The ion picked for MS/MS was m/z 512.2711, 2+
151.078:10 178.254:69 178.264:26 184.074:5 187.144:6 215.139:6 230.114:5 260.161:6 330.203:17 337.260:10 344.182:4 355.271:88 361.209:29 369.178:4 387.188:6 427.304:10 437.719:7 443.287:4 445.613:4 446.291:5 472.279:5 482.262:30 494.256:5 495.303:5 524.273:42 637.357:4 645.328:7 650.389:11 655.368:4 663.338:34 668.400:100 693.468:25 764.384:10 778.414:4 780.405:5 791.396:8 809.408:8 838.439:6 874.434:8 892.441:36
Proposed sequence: TLGDIYTQL
Match confidence: near certain
Calculated monoisotopic mass: 1022.5284 Da; Error: -0.8 ppm; Share of listed intensity explained: 37%; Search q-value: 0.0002; Measured neutral mass: 1022.528 Da; Order not shown by the fragments: T1-L2, G3-D4
Identified fragments: [(260.161, "y_2"), (361.209, "y_3"), (524.273, "y_4"), (637.357, "y_5"), (809.408, "y_7"), (215.139, "b_2"), (387.188, "b_4"), (663.338, "b_6"), (764.384, "b_7"), (892.441, "b_8"), (344.182, "y_3-NH3"), (791.396, "y_7-H2O"), (369.178, "b_4-H2O"), (482.262, "b_5-H2O"), (645.328, "b_6-H2O"), (874.434, "b_8-H2O"), (187.144, "a_2")]
Probable second peptide in the scan: KLIPQLPTL, charge 2, m/z 511.83; its peaks: y_3 330.203, b_3 355.271, y_4 443.287, y_6 668.400, b_6 693.468

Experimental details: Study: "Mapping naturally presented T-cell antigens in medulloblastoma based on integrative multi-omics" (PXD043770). The sample originates from Homo sapiens. Sample details: material: brain tumor tissue; clinical group: medulloblastoma; extract: HLA class I immunoprecipitation (W6/32). No protease was used to prepare these peptides. Fragment spectra were generated by CID and measured on Orbitrap Fusion Lumos.